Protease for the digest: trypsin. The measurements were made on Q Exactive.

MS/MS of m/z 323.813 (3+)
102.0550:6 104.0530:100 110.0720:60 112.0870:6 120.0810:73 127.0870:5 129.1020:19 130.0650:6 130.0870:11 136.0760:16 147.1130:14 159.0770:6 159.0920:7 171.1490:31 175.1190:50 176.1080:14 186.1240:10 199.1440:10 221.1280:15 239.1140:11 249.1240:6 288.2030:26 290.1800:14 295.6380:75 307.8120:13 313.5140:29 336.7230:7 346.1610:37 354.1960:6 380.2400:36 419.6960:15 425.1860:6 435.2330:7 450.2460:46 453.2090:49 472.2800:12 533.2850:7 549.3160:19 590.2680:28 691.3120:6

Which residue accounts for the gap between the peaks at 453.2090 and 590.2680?
The spacing comes out at 137.0590. That corresponds to histidine (H), residue mass 137.0589.

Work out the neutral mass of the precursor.
968.417 Da, where the mass equals 3 times (m/z − 1.00728).

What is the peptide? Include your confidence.
MFTHYDR
Confidence in the match: 99%
Runners-up: none close

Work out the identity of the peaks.
104.0530 [imm(M)] | 110.0720 [imm(H)] | 112.0870 [imm(R-NH3)] | 120.0810 [imm(F)] | 136.0760 [imm(Y)] | 175.1190 [y1] | 221.1280 [int FT-CO] | 239.1140 [int TH] | 249.1240 [int FT] | 295.6380 [y4(2+)] | 346.1610 [y5(2+)] | 419.6960 [y6(2+)] | 453.2090 [y3] | 590.2680 [y4] | 691.3120 [y5]

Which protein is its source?
Clathrin heavy chain 1 (Cltc, Q68FD5), residues 604 to 610; it is shared, with other genes numbering 1.

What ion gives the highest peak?
The peak at m/z 104.0530 is the ion imm(M), which here means the immonium ion of methionine.

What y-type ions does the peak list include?
y1, y3, y4, y5 and y6.